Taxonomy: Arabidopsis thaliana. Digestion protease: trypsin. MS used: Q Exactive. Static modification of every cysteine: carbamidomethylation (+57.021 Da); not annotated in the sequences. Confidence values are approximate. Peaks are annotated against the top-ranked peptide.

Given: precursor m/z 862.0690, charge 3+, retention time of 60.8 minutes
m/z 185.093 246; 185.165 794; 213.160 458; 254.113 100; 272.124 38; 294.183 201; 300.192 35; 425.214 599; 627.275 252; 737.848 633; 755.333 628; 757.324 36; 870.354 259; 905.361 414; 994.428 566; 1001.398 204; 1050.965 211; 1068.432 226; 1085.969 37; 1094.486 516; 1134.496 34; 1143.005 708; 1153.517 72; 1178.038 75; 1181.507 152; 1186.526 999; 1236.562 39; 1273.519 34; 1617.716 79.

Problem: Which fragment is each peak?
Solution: 425.214 y3+, 627.275 y5+, 755.333 y6+, 870.354 y7+, 1001.398 y8+, 1273.519 y11+, 994.428 y17++, 1050.965 y18++, 1094.486 y19++, 1143.005 y20++, 1186.526 y21++, 213.160 b2+, 300.192 b3+, 1085.969 y19-NH3++, 1134.496 y20-NH3++, 1153.517 b21-NH3++, 185.165 a2+, 185.093 SP internal, 254.113 SPS-H2O internal, 272.124 SPS internal

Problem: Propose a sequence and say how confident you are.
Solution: LVSPSISNLRDESGQMDQSDYSR
Estimated probability: 0.99
Runners-up: none found

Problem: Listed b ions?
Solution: b2 and b3.